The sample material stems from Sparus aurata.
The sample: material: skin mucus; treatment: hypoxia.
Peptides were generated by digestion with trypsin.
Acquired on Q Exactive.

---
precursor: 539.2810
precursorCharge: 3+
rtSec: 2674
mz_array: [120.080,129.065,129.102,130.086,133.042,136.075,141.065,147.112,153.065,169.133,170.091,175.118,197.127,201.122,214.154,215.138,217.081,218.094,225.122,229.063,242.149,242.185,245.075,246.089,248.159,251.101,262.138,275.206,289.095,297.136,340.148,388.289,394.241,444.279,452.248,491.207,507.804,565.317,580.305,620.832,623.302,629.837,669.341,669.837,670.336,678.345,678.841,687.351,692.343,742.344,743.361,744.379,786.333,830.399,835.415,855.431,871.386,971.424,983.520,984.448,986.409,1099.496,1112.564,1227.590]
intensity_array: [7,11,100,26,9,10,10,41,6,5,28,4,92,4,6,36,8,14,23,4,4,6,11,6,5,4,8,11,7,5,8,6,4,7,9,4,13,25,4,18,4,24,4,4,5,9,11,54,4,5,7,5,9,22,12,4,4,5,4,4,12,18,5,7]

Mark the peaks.
147.112 (y(1)); 275.206 (y(2)); 388.289 (y(3)); 394.241 (y(6)(2+)); 507.804 (y(8)(2+)); 565.317 (y(9)(2+)); 629.837 (y(10)(2+)); 687.351 (y(11)(2+)); 1099.496 (b(9)); 129.102 (y(1)-18); 130.086 (y(1)-17); 620.832 (y(10)-18(2+)); 678.345 (y(11)-18(2+)); 678.841 (y(11)-17(2+)); 225.122 (b(2)-18); 340.148 (b(3)-18); 215.138 (a(2))

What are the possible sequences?
ELDEDNIRNELKK, probability 99%

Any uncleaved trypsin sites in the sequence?
Yes: after R8 and K12 (2 in all).

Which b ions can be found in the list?
b9.